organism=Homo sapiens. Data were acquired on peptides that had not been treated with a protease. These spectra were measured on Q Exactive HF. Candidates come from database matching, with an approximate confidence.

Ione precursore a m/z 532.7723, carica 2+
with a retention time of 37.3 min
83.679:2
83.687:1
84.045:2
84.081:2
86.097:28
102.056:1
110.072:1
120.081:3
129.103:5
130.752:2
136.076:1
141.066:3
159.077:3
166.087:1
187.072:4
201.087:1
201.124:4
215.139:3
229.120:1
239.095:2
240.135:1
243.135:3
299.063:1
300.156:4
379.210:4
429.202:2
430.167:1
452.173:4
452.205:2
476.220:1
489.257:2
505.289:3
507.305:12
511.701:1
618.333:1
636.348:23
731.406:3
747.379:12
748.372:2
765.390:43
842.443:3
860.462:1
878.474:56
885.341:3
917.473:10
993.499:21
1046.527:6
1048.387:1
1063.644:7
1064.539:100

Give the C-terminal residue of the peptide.
It is phenylalanine (F).

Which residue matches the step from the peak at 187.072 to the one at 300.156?
The interval measures 113.084 and matches leucine or isoleucine (L/I), residue mass 113.084.

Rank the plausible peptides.
ADIEEKRGF 99%

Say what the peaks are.
166.087 y1, 379.210 y3, 507.305 y4, 636.348 y5, 765.390 y6, 878.474 y7, 993.499 y8, 187.072 b2, 300.156 b3, 429.202 b4, 842.443 b7, 618.333 y5-H2O, 747.379 y6-H2O, 860.462 y7-H2O, 159.077 a2, 1064.539 parent, 201.124 int DI-CO, 215.139 int IE-CO, 229.120 int DI, 243.135 int IE, 84.045 E-H2O immonium, 84.081 K-NH3 immonium, 86.097 L/I immonium, 102.056 E immonium, 120.081 F immonium

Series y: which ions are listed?
y1, y3, y4, y5, y6, y7 and y8.

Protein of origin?
Neutrophil cytosol factor 4 (NCF4, Q15080), residues 27 to 35.

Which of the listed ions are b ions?
b2, b3, b4 and b7.